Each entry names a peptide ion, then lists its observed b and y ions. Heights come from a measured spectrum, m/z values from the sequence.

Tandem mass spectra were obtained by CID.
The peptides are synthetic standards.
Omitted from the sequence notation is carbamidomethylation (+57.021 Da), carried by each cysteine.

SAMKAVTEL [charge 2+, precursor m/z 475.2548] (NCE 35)
pk 132.102 11 = y1+
pk 159.076 1122 = b2+
pk 245.128 740 = b5++
pk 261.145 1207 = y2+
pk 290.117 627 = b3+
pk 345.186 561 = b7++
pk 362.192 5972 = y3+
pk 396.220 2339 = y7++
pk 409.707 5239 = b8++
pk 418.212 3345 = b4+
pk 461.261 1295 = y4+
pk 489.249 633 = b5+
pk 532.298 1016 = y5+
pk 588.317 7910 = b6+
pk 660.393 2277 = y6+
pk 689.365 3821 = b7+
pk 791.433 5483 = y7+
pk 818.408 10000 = b8+
pk 862.470 44 = y8+

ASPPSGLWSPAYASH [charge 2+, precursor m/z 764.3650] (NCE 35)
pk 243.109 9 = y2+
pk 256.129 6 = b3+
pk 314.146 33 = y3+
pk 353.182 14 = b4+
pk 440.214 22 = b5+
pk 477.209 30 = y4+
pk 497.235 33 = b6+
pk 516.251 4 = y9++
pk 544.762 5 = y10++
pk 548.246 23 = y5+
pk 588.278 21 = y11++
pk 610.320 273 = b7+
pk 636.804 27 = y12++
pk 645.299 258 = y6+
pk 685.330 10000 = y13++
pk 728.846 126 = y14++
pk 732.331 449 = y7+
pk 796.399 303 = b8+
pk 883.431 189 = b9+
pk 918.410 431 = y8+
pk 980.484 23 = b10+
pk 1031.495 71 = y9+
pk 1051.521 28 = b11+
pk 1088.516 90 = y10+
pk 1175.548 27 = y11+
pk 1214.584 98 = b12+
pk 1272.601 162 = y12+
pk 1285.621 28 = b13+
pk 1369.654 32 = y13+
pk 1372.653 32 = b14+
pk 1456.686 1 = y14+

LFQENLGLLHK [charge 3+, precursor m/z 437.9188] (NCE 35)
pk 142.589 3 = y2++
pk 147.113 191 = y1+
pk 199.132 85 = y3++
pk 255.674 70 = y4++
pk 261.160 2141 = b2+
pk 284.172 303 = y2+
pk 284.184 303 = y5++
pk 340.726 118 = y6++
pk 389.218 285 = b3+
pk 397.256 650 = y3+
pk 397.748 650 = y7++
pk 462.269 1462 = y8++
pk 510.340 311 = y4+
pk 518.261 9795 = b4+
pk 526.298 10000 = y9++
pk 567.361 1028 = y5+
pk 583.322 241 = b10++
pk 599.833 7681 = y10++
pk 632.304 591 = b5+
pk 680.445 95 = y6+
pk 745.388 56 = b6+
pk 794.488 179 = y7+
pk 802.409 104 = b7+
pk 915.493 36 = b8+
pk 923.531 85 = y8+
pk 1028.578 7 = b9+
pk 1051.589 1 = y9+

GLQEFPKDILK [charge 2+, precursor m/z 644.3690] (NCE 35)
pk 260.197 800 = y2+
pk 299.171 672 = b3+
pk 308.705 22 = y5++
pk 357.231 213 = y6++
pk 373.281 2722 = y3+
pk 428.214 1272 = b4+
pk 430.766 279 = y7++
pk 458.232 110 = b8++
pk 488.308 1026 = y4+
pk 495.287 244 = y8++
pk 514.774 123 = b9++
pk 559.316 6094 = y9++
pk 571.316 309 = b10++
pk 575.282 1663 = b5+
pk 615.858 562 = y10++
pk 616.403 922 = y5+
pk 672.335 135 = b6+
pk 713.456 10000 = y6+
pk 800.430 187 = b7+
pk 860.524 6362 = y7+
pk 915.457 4661 = b8+
pk 989.567 4778 = y8+
pk 1028.541 2119 = b9+
pk 1117.625 676 = y9+
pk 1141.625 3416 = b10+

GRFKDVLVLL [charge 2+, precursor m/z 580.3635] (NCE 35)
pk 214.130 219 = b2+
pk 245.186 1539 = y2+
pk 302.664 5 = b5++
pk 344.254 189 = y3+
pk 352.198 361 = b6++
pk 361.198 72 = b3+
pk 408.740 1367 = b7++
pk 457.338 208 = y4+
pk 458.274 5469 = b8++
pk 489.293 526 = b4+
pk 514.816 10000 = b9++
pk 551.853 2406 = y9++
pk 556.407 504 = y5+
pk 604.320 1632 = b5+
pk 671.434 12 = y6+
pk 703.389 1096 = b6+
pk 799.529 119 = y7+
pk 816.473 2451 = b7+
pk 915.541 3745 = b8+
pk 946.597 80 = y8+
pk 1028.625 173 = b9+

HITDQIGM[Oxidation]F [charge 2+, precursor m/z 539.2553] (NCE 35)
pk 166.086 929 = y1+
pk 234.116 31 = b4++
pk 251.150 101 = b2+
pk 298.145 54 = b5++
pk 313.122 1073 = y2+
pk 352.198 360 = b3+
pk 354.687 97 = b6++
pk 370.143 3223 = y3+
pk 383.198 1086 = b7++
pk 456.716 10000 = b8++
pk 467.225 395 = b4+
pk 483.227 1417 = y4+
pk 595.283 1484 = b5+
pk 611.286 262 = y5+
pk 708.367 5713 = b6+
pk 726.313 459 = y6+
pk 765.389 2012 = b7+
pk 827.360 100 = y7+
pk 912.424 3054 = b8+
pk 940.444 9 = y8+

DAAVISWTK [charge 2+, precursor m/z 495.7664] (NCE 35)
pk 147.113 58 = y1+
pk 187.071 1448 = b2+
pk 248.160 202 = y2+
pk 258.108 3140 = b3+
pk 261.140 9 = y4++
pk 317.682 12 = y5++
pk 357.177 6182 = b4+
pk 367.216 86 = y6++
pk 402.734 306 = y7++
pk 434.240 781 = y3+
pk 438.253 61 = y8++
pk 470.261 2018 = b5+
pk 521.272 2993 = y4+
pk 557.293 620 = b6+
pk 634.356 10000 = y5+
pk 733.424 3159 = y6+
pk 743.372 235 = b7+
pk 804.461 2029 = y7+
pk 844.420 361 = b8+

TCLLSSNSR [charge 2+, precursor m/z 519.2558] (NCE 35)
pk 175.119 191 = y1+
pk 232.117 11 = y4++
pk 262.086 4397 = b2+
pk 262.151 4397 = y2+
pk 275.633 74 = y5++
pk 332.175 71 = y6++
pk 375.170 5156 = b3+
pk 376.194 1432 = y3+
pk 388.717 155 = y7++
pk 463.226 4321 = y4+
pk 468.732 1296 = y8++
pk 488.254 5552 = b4+
pk 550.258 10000 = y5+
pk 575.286 1290 = b5+
pk 662.318 493 = b6+
pk 663.342 6958 = y6+
pk 776.361 9634 = b7+
pk 776.426 9634 = y7+
pk 863.393 168 = b8+
pk 936.457 62 = y8+

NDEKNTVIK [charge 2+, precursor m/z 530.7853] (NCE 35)
pk 230.077 2107 = b2+
pk 244.111 909 = b4++
pk 260.197 3284 = y2+
pk 301.132 207 = b5++
pk 351.729 801 = y6++
pk 359.120 3645 = b3+
pk 359.265 3645 = y3+
pk 401.190 928 = b7++
pk 416.250 10000 = y7++
pk 457.733 997 = b8++
pk 460.313 1741 = y4+
pk 473.764 6074 = y8++
pk 487.215 1937 = b4+
pk 574.356 5835 = y5+
pk 601.258 827 = b5+
pk 702.305 7529 = b6+
pk 702.451 7529 = y6+
pk 801.374 4333 = b7+
pk 831.493 5415 = y7+
pk 914.458 4695 = b8+
pk 946.520 358 = y8+

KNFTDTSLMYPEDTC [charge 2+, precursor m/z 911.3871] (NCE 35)
pk 280.096 94 = y2+
pk 390.214 46 = b3+
pk 395.123 184 = y3+
pk 454.230 4 = b8++
pk 491.261 61 = b4+
pk 519.750 6 = b9++
pk 524.166 71 = y4+
pk 601.282 5 = b10++
pk 606.288 367 = b5+
pk 621.218 9619 = y5+
pk 649.808 30 = b11++
pk 707.336 315 = b6+
pk 714.329 31 = b12++
pk 771.843 37 = b13++
pk 784.282 5552 = y6+
pk 794.368 428 = b7+
pk 822.367 989 = b14++
pk 907.452 2 = b8+
pk 915.322 15 = y7+
pk 1028.406 302 = y8+
pk 1038.492 5552 = b9+
pk 1115.438 343 = y9+
pk 1201.556 10000 = b10+
pk 1216.486 203 = y10+
pk 1298.609 79 = b11+
pk 1331.513 83 = y11+
pk 1427.651 244 = b12+
pk 1432.561 62 = y12+
pk 1542.678 275 = b13+
pk 1579.629 43 = y13+
pk 1643.726 181 = b14+

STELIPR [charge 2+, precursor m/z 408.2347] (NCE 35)
pk 175.119 388 = y1+
pk 189.087 3250 = b2+
pk 249.674 16 = y4++
pk 272.172 5845 = y2+
pk 314.195 1242 = y5++
pk 318.130 1870 = b3+
pk 364.719 569 = y6++
pk 385.256 4600 = y3+
pk 431.214 2539 = b4+
pk 498.340 5547 = y4+
pk 544.298 2952 = b5+
pk 627.382 10000 = y5+
pk 641.350 208 = b6+
pk 728.430 13 = y6+